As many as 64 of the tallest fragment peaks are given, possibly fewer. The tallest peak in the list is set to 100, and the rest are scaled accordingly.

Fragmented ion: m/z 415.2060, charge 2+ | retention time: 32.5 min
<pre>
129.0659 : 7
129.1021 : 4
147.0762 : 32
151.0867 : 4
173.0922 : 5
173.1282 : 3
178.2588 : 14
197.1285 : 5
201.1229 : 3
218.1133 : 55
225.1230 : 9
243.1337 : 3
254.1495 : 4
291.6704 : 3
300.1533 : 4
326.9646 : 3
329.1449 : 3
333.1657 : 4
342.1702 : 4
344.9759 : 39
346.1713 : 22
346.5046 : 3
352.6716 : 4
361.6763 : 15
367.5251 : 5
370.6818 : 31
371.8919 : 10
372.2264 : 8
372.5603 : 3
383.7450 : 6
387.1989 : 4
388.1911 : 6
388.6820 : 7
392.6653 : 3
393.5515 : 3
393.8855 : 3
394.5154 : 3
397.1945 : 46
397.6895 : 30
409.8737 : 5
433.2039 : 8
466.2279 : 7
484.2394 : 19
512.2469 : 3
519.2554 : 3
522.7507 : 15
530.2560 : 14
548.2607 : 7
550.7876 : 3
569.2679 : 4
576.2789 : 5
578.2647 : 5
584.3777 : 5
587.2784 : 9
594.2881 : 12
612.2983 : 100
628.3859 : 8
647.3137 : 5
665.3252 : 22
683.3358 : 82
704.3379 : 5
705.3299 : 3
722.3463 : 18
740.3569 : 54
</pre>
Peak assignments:
mz,ion
147.08,y2 +GA
218.11,y3 +A
346.17,y4 +Q
433.20,y5 +S
530.26,y6 +P
587.28,y7 +G
243.13,b2 +EL
300.15,b3 +G
484.24,b5 +PS
612.30,b6 +Q
683.34,b7 +A
740.36,b8 +G
129.07,y2-H2O
329.14,y4-NH3
512.25,y6-H2O
569.27,y7-H2O
225.12,b2-H2O
466.23,b5-H2O
594.29,b6-H2O
665.33,b7-H2O
722.35,b8-H2O
Candidates, best first:
1. ELGPSQAGA (99%)
Molecular formula: C34H56N10O14
Intensity explained: 58%
Backbone bonds with an ion: 7 of 8
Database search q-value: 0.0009
Taxon: Homo sapiens
Order taken from the database: E1-L2

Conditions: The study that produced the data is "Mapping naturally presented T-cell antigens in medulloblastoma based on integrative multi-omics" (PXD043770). Source species: Homo sapiens. Experimental condition: material: brain tumor tissue; clinical group: medulloblastoma; extract: HLA class I immunoprecipitation (W6/32). No protease was used to prepare these peptides. The instrument in this experiment was Orbitrap Fusion Lumos; ions were fragmented by CID.